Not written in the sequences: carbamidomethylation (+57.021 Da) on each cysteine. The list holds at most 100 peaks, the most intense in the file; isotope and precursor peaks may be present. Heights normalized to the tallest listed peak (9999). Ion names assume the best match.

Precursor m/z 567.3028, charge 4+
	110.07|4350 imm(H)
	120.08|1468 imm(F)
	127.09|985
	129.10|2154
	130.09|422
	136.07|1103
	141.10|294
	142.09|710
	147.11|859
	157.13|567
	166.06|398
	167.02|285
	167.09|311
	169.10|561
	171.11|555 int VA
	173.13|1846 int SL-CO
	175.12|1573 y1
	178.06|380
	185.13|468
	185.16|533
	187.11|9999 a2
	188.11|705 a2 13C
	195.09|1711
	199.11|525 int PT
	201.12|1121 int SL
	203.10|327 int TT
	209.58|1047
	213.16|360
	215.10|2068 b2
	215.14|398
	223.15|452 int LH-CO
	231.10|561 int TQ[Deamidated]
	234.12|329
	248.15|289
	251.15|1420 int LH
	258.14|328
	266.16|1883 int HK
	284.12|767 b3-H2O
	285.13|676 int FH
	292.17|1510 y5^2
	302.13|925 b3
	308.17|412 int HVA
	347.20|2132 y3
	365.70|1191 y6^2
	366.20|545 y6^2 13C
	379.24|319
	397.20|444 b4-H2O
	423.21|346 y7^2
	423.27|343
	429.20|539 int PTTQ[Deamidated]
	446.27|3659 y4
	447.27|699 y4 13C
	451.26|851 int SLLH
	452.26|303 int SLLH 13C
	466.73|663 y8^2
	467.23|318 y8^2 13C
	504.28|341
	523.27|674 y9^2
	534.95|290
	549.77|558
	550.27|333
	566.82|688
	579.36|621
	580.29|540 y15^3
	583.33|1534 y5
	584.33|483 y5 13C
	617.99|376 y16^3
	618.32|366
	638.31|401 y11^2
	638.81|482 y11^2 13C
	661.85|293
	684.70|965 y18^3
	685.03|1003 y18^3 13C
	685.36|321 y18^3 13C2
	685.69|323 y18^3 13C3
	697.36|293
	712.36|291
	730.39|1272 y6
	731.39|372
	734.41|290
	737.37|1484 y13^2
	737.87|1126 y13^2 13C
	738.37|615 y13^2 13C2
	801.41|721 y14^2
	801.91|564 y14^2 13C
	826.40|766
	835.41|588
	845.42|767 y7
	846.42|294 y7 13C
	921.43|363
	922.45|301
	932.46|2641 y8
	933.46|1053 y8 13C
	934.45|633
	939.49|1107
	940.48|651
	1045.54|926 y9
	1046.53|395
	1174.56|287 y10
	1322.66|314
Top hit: DVSLLHKPTTQ[Deamidated]ISDFHVATR
ID confidence: 0.98
Formula: C100H160N28O32
Calculated mass: 2265.1753 Da
Precursor mass error: +3.0 ppm
Intensity explained: 72%
Backbone bonds with an ion: 16 of 19
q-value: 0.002
Precursor neutral mass: 2265.182 Da
Order not fixed by the main ion series: D1-V2, P8-T9, A18-T19

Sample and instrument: Species of origin: Mus musculus. Sample details: material: primary hepatocyte lysate; treatment: 13(S)-HODE-biotin bait; extract: streptavidin pull-down, eluted with 13(S)-HODE. Proteins were proteolysed with trypsin. The measurements were made on Q Exactive HF-X.